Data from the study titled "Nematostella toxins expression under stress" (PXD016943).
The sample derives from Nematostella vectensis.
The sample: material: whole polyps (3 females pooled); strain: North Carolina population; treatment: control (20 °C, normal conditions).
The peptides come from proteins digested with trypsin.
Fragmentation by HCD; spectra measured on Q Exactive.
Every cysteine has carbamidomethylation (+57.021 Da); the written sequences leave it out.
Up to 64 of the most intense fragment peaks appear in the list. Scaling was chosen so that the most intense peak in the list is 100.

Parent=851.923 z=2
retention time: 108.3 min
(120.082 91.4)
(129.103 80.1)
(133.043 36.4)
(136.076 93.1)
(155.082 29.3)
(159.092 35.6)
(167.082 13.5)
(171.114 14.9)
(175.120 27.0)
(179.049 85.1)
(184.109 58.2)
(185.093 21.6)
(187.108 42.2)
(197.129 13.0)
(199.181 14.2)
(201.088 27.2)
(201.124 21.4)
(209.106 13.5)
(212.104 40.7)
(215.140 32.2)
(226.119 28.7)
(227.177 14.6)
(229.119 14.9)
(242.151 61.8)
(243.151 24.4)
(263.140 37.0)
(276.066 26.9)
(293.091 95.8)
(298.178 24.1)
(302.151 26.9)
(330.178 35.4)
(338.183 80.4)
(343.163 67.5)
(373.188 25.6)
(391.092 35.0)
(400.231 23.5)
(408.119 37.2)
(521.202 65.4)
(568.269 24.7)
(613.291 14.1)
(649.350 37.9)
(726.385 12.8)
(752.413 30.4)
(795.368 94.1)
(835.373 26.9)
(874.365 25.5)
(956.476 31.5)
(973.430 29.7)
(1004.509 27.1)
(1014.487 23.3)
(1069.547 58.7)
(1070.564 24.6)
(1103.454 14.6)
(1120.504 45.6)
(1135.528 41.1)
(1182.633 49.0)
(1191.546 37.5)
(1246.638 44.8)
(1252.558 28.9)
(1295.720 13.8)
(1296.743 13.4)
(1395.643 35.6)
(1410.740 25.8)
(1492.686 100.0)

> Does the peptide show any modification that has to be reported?
No reportable modification.

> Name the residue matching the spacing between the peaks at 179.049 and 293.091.
It works out to 114.042, which fits asparagine (N) (residue mass 114.043).

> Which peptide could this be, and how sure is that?
- NKSPGEITELILDNC [confident, 99%]

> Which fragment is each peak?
{"179.049": "y1", "293.091": "y2", "408.119": "y3", "521.202": "y4", "330.178": "b3", "613.291": "b6", "726.385": "b7", "956.476": "b9", "1069.547": "b10", "1182.633": "b11", "1295.720": "b12", "1410.740": "b13", "276.066": "y2-NH3", "391.092": "y3-NH3", "226.119": "b2-NH3", "343.163": "internal-LDN", "133.043": "Imm-C(cam)"}